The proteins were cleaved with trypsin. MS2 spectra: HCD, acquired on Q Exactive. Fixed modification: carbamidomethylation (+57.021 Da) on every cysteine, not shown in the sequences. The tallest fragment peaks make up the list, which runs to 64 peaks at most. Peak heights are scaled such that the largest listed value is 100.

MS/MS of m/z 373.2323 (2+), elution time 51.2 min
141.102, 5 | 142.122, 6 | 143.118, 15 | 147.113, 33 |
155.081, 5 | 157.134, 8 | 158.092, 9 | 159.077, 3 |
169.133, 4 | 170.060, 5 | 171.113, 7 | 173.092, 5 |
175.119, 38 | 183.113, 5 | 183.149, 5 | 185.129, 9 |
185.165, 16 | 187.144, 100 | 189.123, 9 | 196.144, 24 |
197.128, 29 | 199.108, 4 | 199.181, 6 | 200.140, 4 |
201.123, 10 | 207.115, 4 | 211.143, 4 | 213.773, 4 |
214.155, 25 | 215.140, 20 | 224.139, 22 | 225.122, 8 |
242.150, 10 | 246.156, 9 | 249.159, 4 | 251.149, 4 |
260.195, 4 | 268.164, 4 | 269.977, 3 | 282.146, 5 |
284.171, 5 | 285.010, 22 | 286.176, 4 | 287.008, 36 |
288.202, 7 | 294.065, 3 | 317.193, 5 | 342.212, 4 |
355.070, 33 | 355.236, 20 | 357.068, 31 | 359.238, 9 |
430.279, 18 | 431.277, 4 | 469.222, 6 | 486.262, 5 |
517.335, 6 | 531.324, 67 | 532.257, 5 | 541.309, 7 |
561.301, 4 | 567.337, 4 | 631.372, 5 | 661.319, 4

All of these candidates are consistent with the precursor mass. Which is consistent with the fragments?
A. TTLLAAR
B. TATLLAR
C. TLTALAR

The answer is C, TLTALAR. Compare the matched b and y ions: 4 for A, 4 for B and 6 for C.

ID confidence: 0.95
Assigned peaks: y(1)-NH3 158.092 | y(1) 175.119 | a(2) 187.144 | b(2)-H2O 197.128 | b(2) 215.140 | y(2) 246.156 | LTA-H2O internal 268.164 | LTA internal 286.176 | y(3)-NH3 342.212 | y(3) 359.238 | y(4) 430.279 | y(5) 531.324